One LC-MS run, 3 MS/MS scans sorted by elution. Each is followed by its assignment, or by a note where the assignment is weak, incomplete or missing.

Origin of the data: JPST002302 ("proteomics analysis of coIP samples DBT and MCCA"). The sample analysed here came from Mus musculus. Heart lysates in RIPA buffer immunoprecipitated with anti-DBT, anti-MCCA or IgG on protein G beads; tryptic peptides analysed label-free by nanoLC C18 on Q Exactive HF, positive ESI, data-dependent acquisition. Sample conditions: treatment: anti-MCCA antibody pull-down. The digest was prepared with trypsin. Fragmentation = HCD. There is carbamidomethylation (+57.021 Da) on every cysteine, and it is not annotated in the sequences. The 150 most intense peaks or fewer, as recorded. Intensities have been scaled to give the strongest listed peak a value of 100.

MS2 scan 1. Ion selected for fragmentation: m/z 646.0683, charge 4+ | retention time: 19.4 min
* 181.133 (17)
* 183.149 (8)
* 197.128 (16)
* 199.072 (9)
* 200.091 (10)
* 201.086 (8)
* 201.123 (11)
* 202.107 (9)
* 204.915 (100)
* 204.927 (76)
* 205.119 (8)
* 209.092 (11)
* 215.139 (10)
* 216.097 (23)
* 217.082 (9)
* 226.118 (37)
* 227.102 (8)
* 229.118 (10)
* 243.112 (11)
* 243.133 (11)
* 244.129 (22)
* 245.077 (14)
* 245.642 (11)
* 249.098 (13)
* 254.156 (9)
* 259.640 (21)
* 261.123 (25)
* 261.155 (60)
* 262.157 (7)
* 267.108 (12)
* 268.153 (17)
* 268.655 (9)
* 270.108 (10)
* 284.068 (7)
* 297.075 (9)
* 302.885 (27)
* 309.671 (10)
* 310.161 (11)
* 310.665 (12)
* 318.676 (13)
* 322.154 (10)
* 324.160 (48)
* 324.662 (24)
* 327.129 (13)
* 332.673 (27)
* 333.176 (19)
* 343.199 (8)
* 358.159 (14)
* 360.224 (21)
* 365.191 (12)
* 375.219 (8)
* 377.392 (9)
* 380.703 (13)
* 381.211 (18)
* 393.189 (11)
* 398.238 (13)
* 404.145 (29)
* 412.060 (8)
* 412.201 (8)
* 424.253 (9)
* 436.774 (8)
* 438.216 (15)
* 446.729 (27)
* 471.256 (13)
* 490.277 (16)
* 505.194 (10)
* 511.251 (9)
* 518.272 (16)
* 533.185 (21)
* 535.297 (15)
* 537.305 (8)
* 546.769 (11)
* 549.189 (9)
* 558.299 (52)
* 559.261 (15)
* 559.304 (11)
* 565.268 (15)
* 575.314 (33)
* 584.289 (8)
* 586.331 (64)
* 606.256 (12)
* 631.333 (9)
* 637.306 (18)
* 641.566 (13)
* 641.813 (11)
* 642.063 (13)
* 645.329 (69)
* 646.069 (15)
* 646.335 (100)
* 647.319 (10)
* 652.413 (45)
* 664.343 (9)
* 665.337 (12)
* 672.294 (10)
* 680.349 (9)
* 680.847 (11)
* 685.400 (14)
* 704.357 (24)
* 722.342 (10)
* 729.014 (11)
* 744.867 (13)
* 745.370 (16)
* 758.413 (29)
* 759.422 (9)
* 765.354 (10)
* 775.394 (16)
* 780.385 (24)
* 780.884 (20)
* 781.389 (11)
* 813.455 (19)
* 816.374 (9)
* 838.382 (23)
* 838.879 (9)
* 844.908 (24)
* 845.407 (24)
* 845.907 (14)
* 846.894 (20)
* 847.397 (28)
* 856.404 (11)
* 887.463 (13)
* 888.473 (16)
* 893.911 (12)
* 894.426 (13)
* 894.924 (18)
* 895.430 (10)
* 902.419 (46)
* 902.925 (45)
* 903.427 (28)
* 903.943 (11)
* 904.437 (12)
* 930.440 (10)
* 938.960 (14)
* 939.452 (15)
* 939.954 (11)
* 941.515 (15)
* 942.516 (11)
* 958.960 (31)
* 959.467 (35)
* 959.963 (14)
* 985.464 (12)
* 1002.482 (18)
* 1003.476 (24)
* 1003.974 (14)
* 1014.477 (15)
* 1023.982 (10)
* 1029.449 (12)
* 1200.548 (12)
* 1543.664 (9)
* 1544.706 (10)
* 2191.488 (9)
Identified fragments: y2 +NK at 261.155; y3 +V at 360.224; y5 +SQ at 575.314; y6 +E at 704.357; y7 +A at 775.394; y8 +I at 888.473; y12(2+) at 680.349; y13(2+) +E at 744.867; y14(2+) +A at 780.385; y15(2+) +E at 844.908; y16(2+) +D at 902.419; y17(2+) +L at 958.960; b5 at 665.337; b14(2+) at 847.397; b14(3+) at 565.268; y2-17 at 244.129; y3-17 at 343.199; y4-17 at 471.256; y16-17(2+) at 893.911; y18-18(2+) at 1014.477; b14-18(2+) at 838.382; b15-18(2+) at 894.924; b16-18(2+) at 930.440; prec-18(4+) at 641.566; prec-17(4+) at 641.813; prec(4+) at 646.069; internal ELD at 358.159; internal VQH at 365.191; y2 M+1 at 262.157; prec-17(4+) M+1 at 642.063; y12(2+) M+1 at 680.847; y13(2+) M+1 at 745.370; y14(2+) M+1 at 780.884; y14(2+) M+2 at 781.389; b14-18(2+) M+1 at 838.879; y15(2+) M+1 at 845.407; y15(2+) M+2 at 845.907; b15-18(2+) M+1 at 895.430; y16(2+) M+1 at 902.925; y16(2+) M+2 at 903.427; y17(2+) M+1 at 959.467; y17(2+) M+2 at 959.963
ID: [Carbamyl]-KVQHELDEAEERADIAESQVNK
Probability: 0.55
Neutral mass: 2580.244 Da

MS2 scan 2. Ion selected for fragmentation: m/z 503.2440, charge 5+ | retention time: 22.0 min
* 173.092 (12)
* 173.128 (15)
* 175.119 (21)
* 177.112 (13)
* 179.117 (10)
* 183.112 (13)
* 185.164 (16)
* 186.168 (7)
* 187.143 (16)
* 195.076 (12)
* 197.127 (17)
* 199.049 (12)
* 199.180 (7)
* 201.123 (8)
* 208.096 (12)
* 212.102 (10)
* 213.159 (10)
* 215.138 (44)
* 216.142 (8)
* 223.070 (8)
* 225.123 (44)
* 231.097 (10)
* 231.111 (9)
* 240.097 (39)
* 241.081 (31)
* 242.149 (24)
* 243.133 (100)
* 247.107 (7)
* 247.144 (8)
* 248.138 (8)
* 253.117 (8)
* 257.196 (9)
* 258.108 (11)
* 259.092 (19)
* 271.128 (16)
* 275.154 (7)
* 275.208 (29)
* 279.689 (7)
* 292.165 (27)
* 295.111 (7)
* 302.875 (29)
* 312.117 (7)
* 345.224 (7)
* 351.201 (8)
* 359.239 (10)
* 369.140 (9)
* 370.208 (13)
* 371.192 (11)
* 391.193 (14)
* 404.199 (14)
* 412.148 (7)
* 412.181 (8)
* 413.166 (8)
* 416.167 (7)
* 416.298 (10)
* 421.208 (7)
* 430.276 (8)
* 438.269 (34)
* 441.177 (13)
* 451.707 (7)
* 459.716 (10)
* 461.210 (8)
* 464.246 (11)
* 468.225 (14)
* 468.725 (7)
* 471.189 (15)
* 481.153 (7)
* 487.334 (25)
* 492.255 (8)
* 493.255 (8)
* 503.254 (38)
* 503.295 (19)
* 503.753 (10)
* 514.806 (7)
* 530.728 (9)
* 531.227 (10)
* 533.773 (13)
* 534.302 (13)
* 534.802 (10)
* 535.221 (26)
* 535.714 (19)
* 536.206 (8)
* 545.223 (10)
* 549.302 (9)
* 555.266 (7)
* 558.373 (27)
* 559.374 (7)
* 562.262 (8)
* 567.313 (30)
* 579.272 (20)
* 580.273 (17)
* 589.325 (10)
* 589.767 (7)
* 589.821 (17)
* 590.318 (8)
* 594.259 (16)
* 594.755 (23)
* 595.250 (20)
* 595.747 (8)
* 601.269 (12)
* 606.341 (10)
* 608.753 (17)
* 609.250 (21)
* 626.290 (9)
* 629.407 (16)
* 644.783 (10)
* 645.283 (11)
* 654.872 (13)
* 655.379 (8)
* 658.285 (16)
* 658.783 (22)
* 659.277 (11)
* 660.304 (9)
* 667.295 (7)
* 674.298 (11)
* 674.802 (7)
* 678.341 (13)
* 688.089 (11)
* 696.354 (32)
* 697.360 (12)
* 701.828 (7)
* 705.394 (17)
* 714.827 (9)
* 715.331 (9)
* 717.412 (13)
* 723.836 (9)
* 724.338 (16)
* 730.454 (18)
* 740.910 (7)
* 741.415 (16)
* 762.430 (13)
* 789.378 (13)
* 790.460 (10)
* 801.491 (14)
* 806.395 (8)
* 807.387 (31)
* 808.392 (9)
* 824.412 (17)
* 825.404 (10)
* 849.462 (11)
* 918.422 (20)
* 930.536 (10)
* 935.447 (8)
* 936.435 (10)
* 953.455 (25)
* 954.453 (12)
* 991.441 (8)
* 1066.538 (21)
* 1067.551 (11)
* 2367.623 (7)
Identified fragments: y2 +KK at 275.208; y3 +Y at 438.269; y4 +E at 567.313; y5 +E at 696.354; y6 +Q at 824.412; y7 +E at 953.455; y8 +L at 1066.538; y8(2+) at 533.773; b2 +LQ at 242.149; b3 +Q at 370.208; b10(2+) at 674.298; b11(2+) +V at 723.836; y2-18 at 257.196; y4-18 at 549.302; y4-18(2+) at 275.154; y5-18 at 678.341; y6-18 at 806.395; y6-17 at 807.387; y6-17(2+) at 404.199; y7-18 at 935.447; y7-17 at 936.435; y7-18(2+) at 468.225; b2-17 at 225.123; b11-18(2+) at 714.827; internal LEQ at 371.192; internal EYK at 421.208; y7-18(2+) M+1 at 468.725; b10(2+) M+1 at 674.802; y5 M+1 at 697.360; b11-18(2+) M+1 at 715.331; b11(2+) M+1 at 724.338; y6-17 M+1 at 808.392; y7 M+1 at 954.453
ID: LQQFFN[Deamidated]HHM[Oxidation]FVLEQEEYKK
Probability: 0.45
Other possibilities: LQQ[Deamidated]FFNHHM[Oxidation]FVLEQEEYKK 0.35; LQ[Deamidated]QFFNHHM[Oxidation]FVLEQEEYKK 0.10
Neutral mass: 2511.184 Da

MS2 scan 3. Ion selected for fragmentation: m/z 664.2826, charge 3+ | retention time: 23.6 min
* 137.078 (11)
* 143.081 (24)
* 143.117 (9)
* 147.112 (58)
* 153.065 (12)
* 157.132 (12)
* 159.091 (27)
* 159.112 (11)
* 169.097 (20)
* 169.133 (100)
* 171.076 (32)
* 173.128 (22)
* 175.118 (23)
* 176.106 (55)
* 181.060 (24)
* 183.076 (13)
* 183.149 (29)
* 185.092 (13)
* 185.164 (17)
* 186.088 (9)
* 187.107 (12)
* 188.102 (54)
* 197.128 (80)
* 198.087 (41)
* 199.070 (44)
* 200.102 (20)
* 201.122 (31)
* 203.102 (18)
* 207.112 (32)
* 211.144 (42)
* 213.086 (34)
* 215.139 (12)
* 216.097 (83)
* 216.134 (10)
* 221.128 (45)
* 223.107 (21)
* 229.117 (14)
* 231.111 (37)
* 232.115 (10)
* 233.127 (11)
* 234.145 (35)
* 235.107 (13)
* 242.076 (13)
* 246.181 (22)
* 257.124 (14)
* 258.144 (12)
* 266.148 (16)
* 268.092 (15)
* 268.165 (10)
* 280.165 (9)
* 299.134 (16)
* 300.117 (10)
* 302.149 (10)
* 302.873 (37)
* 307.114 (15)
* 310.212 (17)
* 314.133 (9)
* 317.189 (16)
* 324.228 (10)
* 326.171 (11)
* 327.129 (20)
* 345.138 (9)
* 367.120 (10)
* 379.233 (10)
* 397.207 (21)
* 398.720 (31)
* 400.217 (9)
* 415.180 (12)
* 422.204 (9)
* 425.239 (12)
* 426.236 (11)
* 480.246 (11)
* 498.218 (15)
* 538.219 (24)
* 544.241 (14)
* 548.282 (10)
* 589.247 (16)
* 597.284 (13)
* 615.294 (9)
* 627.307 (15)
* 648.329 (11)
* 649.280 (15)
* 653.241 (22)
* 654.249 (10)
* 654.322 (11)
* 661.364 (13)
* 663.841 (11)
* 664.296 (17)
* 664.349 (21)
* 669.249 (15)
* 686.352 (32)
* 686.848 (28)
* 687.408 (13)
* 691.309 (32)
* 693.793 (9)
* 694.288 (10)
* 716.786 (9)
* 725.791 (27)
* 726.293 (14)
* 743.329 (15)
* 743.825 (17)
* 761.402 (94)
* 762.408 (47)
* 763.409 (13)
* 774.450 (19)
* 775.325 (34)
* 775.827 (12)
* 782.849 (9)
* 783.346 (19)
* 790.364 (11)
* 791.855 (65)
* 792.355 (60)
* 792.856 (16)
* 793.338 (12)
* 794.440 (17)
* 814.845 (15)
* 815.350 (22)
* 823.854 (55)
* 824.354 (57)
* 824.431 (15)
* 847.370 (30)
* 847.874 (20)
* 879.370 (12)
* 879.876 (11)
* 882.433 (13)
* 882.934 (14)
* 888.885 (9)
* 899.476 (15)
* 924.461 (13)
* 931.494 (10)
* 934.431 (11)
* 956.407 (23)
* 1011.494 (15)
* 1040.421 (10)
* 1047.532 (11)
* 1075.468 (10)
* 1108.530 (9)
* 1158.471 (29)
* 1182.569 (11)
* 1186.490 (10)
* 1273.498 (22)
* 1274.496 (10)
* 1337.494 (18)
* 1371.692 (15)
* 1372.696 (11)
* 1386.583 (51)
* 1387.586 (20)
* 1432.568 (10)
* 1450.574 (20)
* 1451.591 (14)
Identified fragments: y1 +K at 147.112; y2 +S at 234.145; y3 +Y at 397.207; y4 +M[Oxidation] at 544.241; y5 +F at 691.309; y11 at 1337.494; y11(2+) at 669.249; y12 +L at 1450.574; y12(2+) at 725.791; y13(2+) +V at 775.325; y14(2+) +P at 823.854; b2 +NT at 216.097; b3 +E at 345.138; y2-18 at 216.134; y4-64 at 480.246; y5-64 at 627.307; y8-64 at 934.431; y11-64 at 1273.498; y12-64 at 1386.583; y12-18 at 1432.568; y12-64(2+) at 693.793; y12-18(2+) at 716.786; y13-64(2+) at 743.329; y14-64(2+) at 791.855; y14-18(2+) at 814.845; y15-18(2+) at 879.370; b2-18 at 198.087; b2-17 at 199.070; b3-18 at 327.129; a2 at 188.102; internal PVL at 310.212; internal EPV at 326.171; internal PVLD[Cation:Na]SD at 649.280; y12-64(2+) M+1 at 694.288; y12(2+) M+1 at 726.293; y13-64(2+) M+1 at 743.825; y13(2+) M+1 at 775.827; y14-64(2+) M+1 at 792.355; y14-64(2+) M+2 at 792.856; y14-18(2+) M+1 at 815.350; y14(2+) M+1 at 824.354; y15-18(2+) M+1 at 879.876; y11-64 M+1 at 1274.496; y12-64 M+1 at 1387.586
ID: NTEPVLDSDGSYFM[Oxidation]YSK and a sodium ion in place of a proton (+21.982 Da), position not fixed by the fragments
Probability: 0.90
Neutral mass: 1989.826 Da